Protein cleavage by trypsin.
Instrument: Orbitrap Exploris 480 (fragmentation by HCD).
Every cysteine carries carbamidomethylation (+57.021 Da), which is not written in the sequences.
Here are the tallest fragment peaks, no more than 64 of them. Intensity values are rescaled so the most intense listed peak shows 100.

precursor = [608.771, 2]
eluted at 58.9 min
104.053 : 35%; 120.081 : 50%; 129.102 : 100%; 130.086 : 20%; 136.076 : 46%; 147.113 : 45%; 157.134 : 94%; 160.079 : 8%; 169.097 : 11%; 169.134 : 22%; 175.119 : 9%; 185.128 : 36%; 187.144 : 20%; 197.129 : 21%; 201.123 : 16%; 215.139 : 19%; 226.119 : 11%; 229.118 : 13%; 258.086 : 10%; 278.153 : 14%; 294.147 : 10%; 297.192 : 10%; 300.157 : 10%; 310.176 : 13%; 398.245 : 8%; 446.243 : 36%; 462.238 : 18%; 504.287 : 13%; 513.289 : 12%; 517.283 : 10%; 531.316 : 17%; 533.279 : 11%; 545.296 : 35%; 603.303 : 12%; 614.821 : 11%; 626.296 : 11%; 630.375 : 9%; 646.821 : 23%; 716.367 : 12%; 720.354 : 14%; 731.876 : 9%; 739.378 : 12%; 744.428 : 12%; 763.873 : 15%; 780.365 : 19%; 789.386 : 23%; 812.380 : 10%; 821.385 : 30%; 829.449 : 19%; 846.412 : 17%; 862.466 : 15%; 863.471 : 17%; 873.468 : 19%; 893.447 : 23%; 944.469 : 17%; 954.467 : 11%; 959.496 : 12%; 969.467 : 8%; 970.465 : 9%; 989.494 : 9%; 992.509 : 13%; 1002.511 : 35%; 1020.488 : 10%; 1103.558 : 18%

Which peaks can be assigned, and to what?
imm(M): 104.053
y1-H2O: 129.102
y1-NH3: 130.086
imm(Y): 136.076
y1: 147.113
y2: 278.153
y5: 626.296
y6: 739.378
y9: 954.467

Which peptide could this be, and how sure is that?
- M[+15.9949]DGGTLANYMK	0.99
Likely also present: LTEENVAEALK, charge 2, m/z 608.82; its peaks: b2 215.139, y5 531.316, y7 744.428, y8 873.468, y9 1002.511, y10 1103.558